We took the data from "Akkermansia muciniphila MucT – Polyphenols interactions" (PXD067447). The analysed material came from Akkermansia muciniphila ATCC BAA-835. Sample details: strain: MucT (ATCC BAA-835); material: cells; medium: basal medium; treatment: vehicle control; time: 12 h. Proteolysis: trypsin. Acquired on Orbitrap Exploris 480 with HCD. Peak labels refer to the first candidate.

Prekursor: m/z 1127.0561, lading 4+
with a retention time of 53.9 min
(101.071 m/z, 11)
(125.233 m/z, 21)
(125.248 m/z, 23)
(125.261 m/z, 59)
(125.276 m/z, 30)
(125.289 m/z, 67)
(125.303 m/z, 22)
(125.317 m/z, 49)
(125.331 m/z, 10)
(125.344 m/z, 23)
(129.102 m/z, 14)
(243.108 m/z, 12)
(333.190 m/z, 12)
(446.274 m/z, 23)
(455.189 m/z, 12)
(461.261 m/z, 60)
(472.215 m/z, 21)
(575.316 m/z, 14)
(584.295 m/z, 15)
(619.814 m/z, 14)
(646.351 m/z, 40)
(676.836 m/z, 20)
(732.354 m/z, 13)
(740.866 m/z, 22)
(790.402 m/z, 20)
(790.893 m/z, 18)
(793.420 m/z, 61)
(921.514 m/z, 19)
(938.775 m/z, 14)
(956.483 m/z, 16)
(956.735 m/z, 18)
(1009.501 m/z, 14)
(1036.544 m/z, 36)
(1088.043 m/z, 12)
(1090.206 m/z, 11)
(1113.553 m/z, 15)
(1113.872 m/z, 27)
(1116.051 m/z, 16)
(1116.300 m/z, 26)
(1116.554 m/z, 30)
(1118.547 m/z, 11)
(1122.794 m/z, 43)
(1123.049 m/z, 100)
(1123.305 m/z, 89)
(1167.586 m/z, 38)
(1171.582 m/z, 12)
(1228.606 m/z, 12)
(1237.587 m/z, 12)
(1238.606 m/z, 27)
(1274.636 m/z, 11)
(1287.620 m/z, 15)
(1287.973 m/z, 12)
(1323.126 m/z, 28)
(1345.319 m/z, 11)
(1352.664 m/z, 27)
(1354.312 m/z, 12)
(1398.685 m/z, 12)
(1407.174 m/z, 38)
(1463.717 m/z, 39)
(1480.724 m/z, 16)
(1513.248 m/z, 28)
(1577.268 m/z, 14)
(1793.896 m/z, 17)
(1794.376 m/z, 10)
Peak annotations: 101.07 -> Imm-Q, 243.11 -> internal-QN, 333.19 -> y3, 446.27 -> y4, 455.19 -> b5-NH3, 461.26 -> y8 2+, 472.22 -> b5, 575.32 -> y5, 584.30 -> y10 2+, 619.81 -> y11 2+, 646.35 -> y6, 676.84 -> y12 2+, 732.35 -> y13-NH3 2+, 740.87 -> y13 2+, 790.40 -> y14 2+, 793.42 -> y7, 921.51 -> y8, 1036.54 -> y9, 1113.55 -> b30 3+, 1122.79 -> parent-NH3 4+, 1123.05 -> parent-NH3 4+ isotope, 1123.31 -> parent-NH3 4+ 2nd isotope, 1167.59 -> y10, 1274.64 -> y33 3+, 1323.13 -> b23 2+, 1352.66 -> y12, 1407.17 -> b25 2+, 1463.72 -> b26 2+, 1480.72 -> y13, 1513.25 -> b27 2+, 1577.27 -> b28 2+
Interpretation: GTAQNPDVYFQGRETVNRFYEATPAIVQNAMDKFAELTGR
Match probability: 90%
Mods: none; Monoisotopic mass: 4504.1870 Da; Error: +1.8 ppm; Share of listed intensity explained: 57%; Source protein: Pyruvate flavodoxin/ferredoxin oxidoreductase domain protein (Amuc_0799, B2UQ98); Neutral mass: 4504.195 Da